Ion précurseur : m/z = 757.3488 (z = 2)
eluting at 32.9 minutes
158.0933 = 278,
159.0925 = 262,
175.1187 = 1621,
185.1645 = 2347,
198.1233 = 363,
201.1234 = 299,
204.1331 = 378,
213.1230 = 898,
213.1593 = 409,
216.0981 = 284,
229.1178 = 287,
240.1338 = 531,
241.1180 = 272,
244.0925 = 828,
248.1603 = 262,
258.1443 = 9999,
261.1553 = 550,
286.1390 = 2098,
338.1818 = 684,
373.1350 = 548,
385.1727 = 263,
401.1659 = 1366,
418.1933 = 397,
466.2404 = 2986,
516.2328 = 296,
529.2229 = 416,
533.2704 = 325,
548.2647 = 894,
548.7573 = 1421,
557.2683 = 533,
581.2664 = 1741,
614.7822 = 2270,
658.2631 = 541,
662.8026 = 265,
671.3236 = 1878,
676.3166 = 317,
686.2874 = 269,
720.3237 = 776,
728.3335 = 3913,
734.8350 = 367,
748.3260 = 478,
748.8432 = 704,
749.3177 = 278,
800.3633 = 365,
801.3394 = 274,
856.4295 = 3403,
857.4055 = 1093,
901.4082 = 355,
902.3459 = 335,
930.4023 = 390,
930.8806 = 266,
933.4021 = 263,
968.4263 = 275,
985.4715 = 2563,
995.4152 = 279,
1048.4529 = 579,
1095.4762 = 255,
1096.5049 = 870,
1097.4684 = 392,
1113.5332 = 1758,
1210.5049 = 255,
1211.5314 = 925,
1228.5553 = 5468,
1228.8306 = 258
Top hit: (cam)-DIDQEKFDQYR
Estimated confidence: moderate, 70%
Alternative assignments: D(cam)IDQEKFDQYR, very low, 20%
Source protein: Protein fucoxanthin chlorophyll a/c protein (PTTT1_LOCUS22645, A0A8J9S671)
Location: 54-64
Taxon: Phaeodactylum tricornutum
Peak identities, assuming the first:
158.0933: y1-NH3
175.1187: y1
201.1234: int(ID-CO)
216.0981: int(DQ-CO)
229.1178: int(ID)
244.0925: int(DQ)
258.1443: a2
286.1390: b2
338.1818: y2
373.1350: int(DQE)
385.1727: b6-NH3²⁺
401.1659: b3
466.2404: y3
529.2229: b4
533.2704: int(QEKF)
548.2647: y8-H2O²⁺
548.7573: y8-NH3²⁺
557.2683: y8²⁺
581.2664: y4
614.7822: y9²⁺
658.2631: b5
671.3236: y10²⁺
728.3335: y5
856.4295: y6
985.4715: y7
1048.4529: b8
1096.5049: y8-NH3
1113.5332: y8
1211.5314: y9-NH3
1228.5553: y9

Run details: The sample under study is from Phaeodactylum tricornutum. The study follows the in vivo localisation of fluorescently tagged iron starvation induced proteins in the diatom Phaeodactylum tricornutum under different iron sources and iron status. A global proteomic analysis compared iron-deficient cells with iron-deficient cells exposed to the siderophore-analogue gallium-desferrichrome (Ga(III)-DFCH) to identify cellular responses to siderophores. Conditions of this sample: material: cells. The proteins underwent trypsin digestion. Measurements were performed with Q Exactive Plus as the instrument.